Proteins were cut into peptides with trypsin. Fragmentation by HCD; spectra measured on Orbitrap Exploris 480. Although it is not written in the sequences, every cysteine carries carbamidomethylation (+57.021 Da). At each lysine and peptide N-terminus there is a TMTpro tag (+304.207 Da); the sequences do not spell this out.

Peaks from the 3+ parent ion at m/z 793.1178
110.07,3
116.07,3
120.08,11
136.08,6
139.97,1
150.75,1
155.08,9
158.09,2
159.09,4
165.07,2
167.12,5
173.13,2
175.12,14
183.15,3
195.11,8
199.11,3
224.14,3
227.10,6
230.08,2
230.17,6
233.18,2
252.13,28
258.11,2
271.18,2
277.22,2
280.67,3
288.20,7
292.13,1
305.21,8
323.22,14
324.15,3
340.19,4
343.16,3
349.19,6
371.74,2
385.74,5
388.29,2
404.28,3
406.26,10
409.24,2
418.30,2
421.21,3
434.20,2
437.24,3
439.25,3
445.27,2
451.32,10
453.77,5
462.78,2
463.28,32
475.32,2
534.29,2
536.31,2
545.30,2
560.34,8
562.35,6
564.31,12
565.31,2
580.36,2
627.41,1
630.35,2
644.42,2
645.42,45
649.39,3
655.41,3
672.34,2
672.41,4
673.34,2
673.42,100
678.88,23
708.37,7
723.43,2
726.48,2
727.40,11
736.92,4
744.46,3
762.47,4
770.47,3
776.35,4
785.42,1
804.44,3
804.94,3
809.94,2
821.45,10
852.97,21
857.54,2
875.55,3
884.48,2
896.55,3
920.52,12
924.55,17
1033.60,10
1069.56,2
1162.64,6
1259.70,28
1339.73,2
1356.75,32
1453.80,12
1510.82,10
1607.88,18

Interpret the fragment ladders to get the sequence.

The neutral mass of the precursor (m/z 793.1178, 3+) is 2376.332 Da.

The y ions, taken from the C-terminus, build up from water plus a proton (19.018):
y1 175.12: +156.10 = R
y2 288.20: +113.08 = L/I
y4 545.30: +257.10 = possibly A + W, or C(+57.02) + P, or E + Q
y5 708.37: +163.07 = Y
y6 821.45: +113.08 = L/I
y7 920.52: +99.07 = V
y8 1033.60: +113.08 = L/I
y9 1162.64: +129.04 = E
y10 1259.70: +97.06 = P
y11 1356.75: +97.05 = P
y12 1453.80: +97.05 = P
y13 1510.82: +57.02 = G
y14 1607.88: +97.06 = P
Whole peptide (MH+) minus the last y ion: 769.46 = a stretch that the mass alone does not identify

b series, read from the N-terminus, beginning at a proton (1.007):
b1 406.26: +405.25 = T with the terminal +304.21
b2 463.28: +57.02 = G
b3 560.34: +97.06 = P
b4 673.42: +113.08 = L/I
b5 770.47: +97.05 = P
b7 924.55: +154.08 = possibly G + P

So far the sequence reads TGPLPPGPPPELVLY<gap 257.10>LR, with masses in place of the unread parts. Each L may be isoleucine.

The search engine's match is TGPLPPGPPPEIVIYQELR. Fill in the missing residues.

257.10 Da is QE, whose residues add up to 257.101.
Peptide mass: 2376.338 Da (calculated).

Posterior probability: 99%
Fragment assignments: Imm-Y at 136.08, GP internal at 155.08, y1-NH3 at 158.09, PP-CO internal at 167.12, y1 at 175.12, PP internal at 195.11, PE-CO internal at 199.11, PE internal at 227.10, PPG internal at 252.13, QE internal at 258.11, y2-NH3 at 271.18, y2 at 288.20, YQ internal at 292.13, tag ion at 305.21, PPE internal at 324.15, PEI internal at 340.19, PPGP internal at 349.19, b1 at 406.26, PPPE internal at 421.21, PPEI internal at 437.24, PEIV internal at 439.25, b2-H2O at 445.27, b2 at 463.28, PPPEI internal at 534.29, PPEIV internal at 536.31, y4 at 545.30, b3 at 560.34, y10++ at 630.35, a4 at 645.42, PPEIVI internal at 649.39, b4-H2O at 655.41, b4 at 673.42, y11++ at 678.88, y5 at 708.37, y12++ at 727.40, b5 at 770.47, y14++ at 804.44, y14++ M+1 at 804.94, y6 at 821.45, y15++ at 852.97, a7 at 896.55, y7 at 920.52, b7 at 924.55, y8 at 1033.60, y9 at 1162.64, y10 at 1259.70, y11-NH3 at 1339.73, y11 at 1356.75, y12 at 1453.80, y13 at 1510.82, y14 at 1607.88